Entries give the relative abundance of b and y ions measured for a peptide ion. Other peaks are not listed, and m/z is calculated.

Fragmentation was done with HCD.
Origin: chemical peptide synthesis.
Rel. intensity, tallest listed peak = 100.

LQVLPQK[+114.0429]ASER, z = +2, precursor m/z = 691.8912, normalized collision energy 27
(175.119 | 2)[y1] (242.150 | 42)[b2]
(341.218 | 49)[b3] (391.194 | 2)[y3]
(454.302 | 8)[b4] (462.231 | 3)[y4]
(465.244 | 21)[y7++] (521.786 | 8)[y8++]
(571.320 | 3)[y9++] (704.369 | 2)[y5]
(832.427 | 2)[y6] (929.480 | 100)[y7]
(1042.564 | 27)[y8] (1141.632 | 25)[y9]

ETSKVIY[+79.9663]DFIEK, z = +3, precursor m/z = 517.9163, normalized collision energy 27
(147.113 | 19)[y1] (231.098 | 2)[b2]
(268.658 | 4)[y4++] (276.155 | 27)[y2]
(389.239 | 29)[y3] (447.686 | 2)[y6++]
(504.228 | 33)[y7++] (536.308 | 32)[y4]
(545.293 | 2)[b5] (553.762 | 8)[y8++]
(617.810 | 12)[y9++] (651.335 | 52)[y5]
(661.326 | 51)[y10++] (711.849 | 12)[y11++]
(894.365 | 100)[y6] (1007.449 | 12)[y7]
(1106.517 | 11)[y8]

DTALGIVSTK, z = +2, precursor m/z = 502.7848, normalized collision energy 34
(147.113 | 22)[y1] (217.082 | 33)[b2]
(248.160 | 17)[y2] (288.119 | 24)[b3]
(335.193 | 50)[y3] (359.229 | 2)[y7++]
(401.203 | 3)[b4] (434.261 | 31)[y4]
(458.225 | 3)[b5] (547.345 | 12)[y5]
(604.366 | 100)[y6] (717.451 | 43)[y7]
(788.488 | 38)[y8]

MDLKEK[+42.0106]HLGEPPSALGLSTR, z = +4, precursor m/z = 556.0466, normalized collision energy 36
(175.119 | 8)[y1] (238.645 | 1)[y4++]
(247.075 | 7)[b2] (276.167 | 5)[y2]
(360.159 | 2)[b3] (363.199 | 26)[y3]
(462.734 | 2)[b7++] (476.283 | 17)[y4]
(519.276 | 3)[b8++] (533.304 | 100)[y5]
(547.787 | 3)[b9++] (612.308 | 20)[b10++]
(617.296 | 1)[b5] (646.388 | 15)[y6]
(660.834 | 18)[b11++] (709.361 | 2)[b12++]
(717.425 | 5)[y7] (752.877 | 3)[b13++]
(787.402 | 1)[b6] (788.395 | 6)[b14++]
(804.457 | 4)[y8] (924.461 | 5)[b7]
(1037.545 | 5)[b8] (1094.566 | 2)[b9]
(1223.609 | 20)[b10]

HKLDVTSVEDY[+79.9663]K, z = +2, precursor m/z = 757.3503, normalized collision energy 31
(147.113 | 22)[y1] (266.161 | 72)[b2]
(379.245 | 20)[b3] (390.142 | 75)[y2]
(494.272 | 20)[b4] (505.169 | 19)[y3]
(593.341 | 6)[b5] (634.212 | 21)[y4]
(688.821 | 45)[y11++] (733.280 | 7)[y5]
(820.312 | 22)[y6] (880.489 | 7)[b8]
(921.360 | 28)[y7] (1020.429 | 11)[y8]
(1124.558 | 20)[b10] (1135.455 | 37)[y9]
(1248.540 | 100)[y10] (1376.635 | 7)[y11]

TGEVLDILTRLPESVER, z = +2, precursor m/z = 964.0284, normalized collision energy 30
(159.076 | 1)[b2] (175.119 | 24)[y1]
(288.119 | 9)[b3] (304.162 | 2)[y2]
(387.187 | 6)[b4] (490.262 | 20)[y4]
(500.271 | 2)[b5] (543.799 | 1)[y9++]
(600.341 | 2)[y10++] (615.298 | 5)[b6]
(656.883 | 100)[y11++] (714.396 | 4)[y12++]
(716.357 | 11)[y6] (728.383 | 3)[b7]
(770.938 | 2)[y13++] (820.473 | 18)[y14++]
(829.441 | 7)[y7] (841.467 | 2)[b8]
(913.505 | 1)[y16++] (942.514 | 19)[b9]
(1098.615 | 3)[b10] (1211.699 | 5)[b11]
(1437.795 | 8)[b13] (1524.827 | 2)[b14]
(1752.938 | 6)[b16]

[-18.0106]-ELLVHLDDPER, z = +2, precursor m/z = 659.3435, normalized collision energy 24
(175.119 | 6)[y1] (338.207 | 10)[b3]
(401.214 | 100)[y3] (437.276 | 4)[b4]
(441.209 | 48)[y7++] (490.743 | 14)[y8++]
(516.241 | 12)[y4] (547.285 | 5)[y9++]
(574.335 | 20)[b5] (631.268 | 15)[y5]
(687.419 | 10)[b6] (744.352 | 18)[y6]
(802.446 | 7)[b7] (881.411 | 17)[y7]
(917.473 | 40)[b8] (980.480 | 1)[y8]
(1143.568 | 2)[b10]

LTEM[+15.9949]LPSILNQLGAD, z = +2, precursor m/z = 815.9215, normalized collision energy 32
(134.045 | 31)[y1] (205.082 | 38)[y2]
(215.139 | 18)[b2] (262.103 | 33)[y3]
(344.182 | 12)[b3] (375.187 | 49)[y4]
(491.217 | 100)[b4] (503.246 | 15)[y5]
(604.301 | 75)[b5] (701.354 | 12)[b6]
(788.386 | 39)[b7] (901.470 | 74)[b8]
(1014.554 | 34)[b9] (1027.542 | 29)[y10]

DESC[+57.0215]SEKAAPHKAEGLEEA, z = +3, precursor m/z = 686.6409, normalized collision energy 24
(219.098 | 17)[y2] (245.077 | 23)[b2]
(332.109 | 6)[b3] (348.140 | 4)[y3]
(454.177 | 6)[b8++] (489.695 | 6)[b9++]
(540.770 | 14)[y10++] (576.288 | 3)[y11++]
(606.751 | 4)[b11++] (670.799 | 3)[b12++]
(675.854 | 3)[y13++] (770.838 | 9)[b14++]
(783.892 | 7)[y15++] (799.349 | 4)[b15++]
(846.420 | 3)[y8] (855.891 | 36)[b16++]
(863.907 | 10)[y16++] (907.423 | 21)[y17++]
(920.413 | 100)[b17++] (978.383 | 14)[b9]
(984.934 | 17)[b18++] (1080.532 | 6)[y10]

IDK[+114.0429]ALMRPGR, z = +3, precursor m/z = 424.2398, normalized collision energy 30
(175.119 | 3)[y1] (229.118 | 3)[b2]
(243.151 | 1)[y4++] (308.671 | 2)[y5++]
(329.193 | 8)[y3] (365.213 | 4)[y6++]
(400.732 | 18)[y7++] (485.294 | 1)[y4]
(521.801 | 34)[y8++] (542.293 | 3)[b4]
(579.314 | 100)[y9++] (616.335 | 1)[y5]
(800.456 | 2)[y7]